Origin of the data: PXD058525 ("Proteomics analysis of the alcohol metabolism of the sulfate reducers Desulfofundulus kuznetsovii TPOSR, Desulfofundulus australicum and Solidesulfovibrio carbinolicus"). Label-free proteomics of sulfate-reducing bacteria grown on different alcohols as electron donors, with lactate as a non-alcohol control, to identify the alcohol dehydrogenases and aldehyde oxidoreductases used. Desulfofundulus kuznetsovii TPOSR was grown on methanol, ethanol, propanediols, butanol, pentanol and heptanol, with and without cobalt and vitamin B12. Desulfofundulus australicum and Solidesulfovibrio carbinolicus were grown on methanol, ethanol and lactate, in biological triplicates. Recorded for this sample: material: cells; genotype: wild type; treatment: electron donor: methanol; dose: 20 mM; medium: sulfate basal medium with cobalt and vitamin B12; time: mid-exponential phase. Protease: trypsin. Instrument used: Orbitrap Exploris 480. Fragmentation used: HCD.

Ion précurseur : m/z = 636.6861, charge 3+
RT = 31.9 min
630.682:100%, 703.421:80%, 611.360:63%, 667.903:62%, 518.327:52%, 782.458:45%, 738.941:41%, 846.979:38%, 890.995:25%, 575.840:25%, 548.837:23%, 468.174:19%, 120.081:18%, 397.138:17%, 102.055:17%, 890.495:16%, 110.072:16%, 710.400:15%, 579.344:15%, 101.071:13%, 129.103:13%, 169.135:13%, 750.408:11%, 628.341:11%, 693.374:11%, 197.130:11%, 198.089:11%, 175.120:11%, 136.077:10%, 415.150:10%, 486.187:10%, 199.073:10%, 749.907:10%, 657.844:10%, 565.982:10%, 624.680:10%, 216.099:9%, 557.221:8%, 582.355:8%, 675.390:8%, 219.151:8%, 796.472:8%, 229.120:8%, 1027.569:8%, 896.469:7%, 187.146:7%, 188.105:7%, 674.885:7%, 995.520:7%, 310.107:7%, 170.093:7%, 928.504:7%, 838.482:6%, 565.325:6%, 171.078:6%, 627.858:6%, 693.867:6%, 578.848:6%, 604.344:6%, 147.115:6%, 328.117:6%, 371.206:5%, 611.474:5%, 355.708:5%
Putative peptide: QSESAALADLLVQPRPGR
Reliability: 99%
Not ruled out: none found
Molecular formula: C81H138N26O27
Explained intensity: 65%
Bond coverage: 12 of 17
Source protein: Molybdopterin oxidoreductase (C3Y92_09795, A0A4P6HN99)
Observed mass: 1907.036 Da
Fragment ions: a1 (101.07), Imm-E (102.06), y1 (175.12), a2 (188.11), b2-H2O (198.09), b2-NH3 (199.07), b2 (216.10), int DL (229.12), b3-NH3 (328.12), y6++ (355.71), b4-NH3 (415.15), b5-NH3 (486.19), y9++ (518.33), b6-NH3 (557.22), y5-NH3 (565.33), y10++ (575.84), y5 (582.36), y11++ (611.36), precursor-H2O+++ (630.68), y12++ (667.90), y13++ (703.42), y14++ (738.94), y15++ (782.46), y16++ (846.98), y17++ (890.50), y17++ isotope (891.00)